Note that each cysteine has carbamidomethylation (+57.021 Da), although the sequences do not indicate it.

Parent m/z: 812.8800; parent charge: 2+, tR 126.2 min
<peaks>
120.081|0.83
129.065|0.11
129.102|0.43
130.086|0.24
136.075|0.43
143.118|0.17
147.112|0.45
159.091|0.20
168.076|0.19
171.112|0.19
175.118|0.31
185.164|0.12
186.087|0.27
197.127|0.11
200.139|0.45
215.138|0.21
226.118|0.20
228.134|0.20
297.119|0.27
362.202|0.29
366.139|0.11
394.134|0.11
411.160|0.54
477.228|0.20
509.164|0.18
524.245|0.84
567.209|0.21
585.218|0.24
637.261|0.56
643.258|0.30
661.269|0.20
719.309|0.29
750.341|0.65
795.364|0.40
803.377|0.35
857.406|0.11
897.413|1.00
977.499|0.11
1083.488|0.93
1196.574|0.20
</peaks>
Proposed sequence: QGQNLWFLCDSQK at M+1 (confidence 70%); QGQN[Deamidated]LWFLCDSQK (confidence 10%); QGQ[Deamidated]NLWFLCDSQK (confidence 5%)
Explained peaks (top candidate):
<peaks>
120.081|0.83 [immonium F]
129.065|0.11 [none]
129.102|0.43 [y1-H2O]
130.086|0.24 [y1-NH3]
136.075|0.43 [none]
143.118|0.17 [none]
147.112|0.45 [y1]
159.091|0.20 [immonium W]
168.076|0.19 [b2-H2O]
171.112|0.19 [none]
175.118|0.31 [none]
185.164|0.12 [none]
186.087|0.27 [b2]
197.127|0.11 [none]
200.139|0.45 [internal-NL-CO]
215.138|0.21 [none]
226.118|0.20 [none]
228.134|0.20 [internal-NL]
297.119|0.27 [b3-NH3]
362.202|0.29 [y3]
366.139|0.11 [none]
394.134|0.11 [none]
411.160|0.54 [b4-NH3]
477.228|0.20 [y4]
509.164|0.18 [none]
524.245|0.84 [b5-NH3]
567.209|0.21 [none]
585.218|0.24 [none]
637.261|0.56 [y5]
643.258|0.30 [none]
661.269|0.20 [none]
719.309|0.29 [none]
750.341|0.65 [y6]
795.364|0.40 [none]
803.377|0.35 [prec-H2O++]
857.406|0.11 [none]
897.413|1.00 [y7]
977.499|0.11 [none]
1083.488|0.93 [y8]
1196.574|0.20 [y9]
</peaks>

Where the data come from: The specimen is from Homo sapiens. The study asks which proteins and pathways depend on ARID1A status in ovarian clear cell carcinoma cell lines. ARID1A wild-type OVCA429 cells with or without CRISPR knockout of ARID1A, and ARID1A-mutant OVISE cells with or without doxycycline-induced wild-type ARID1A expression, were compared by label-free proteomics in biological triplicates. Conditions of this sample: material: cultured cells; medium: RPMI 1640 with 10% fetal calf serum. Digestion of the proteins employed trypsin. Acquired with HCD fragmentation.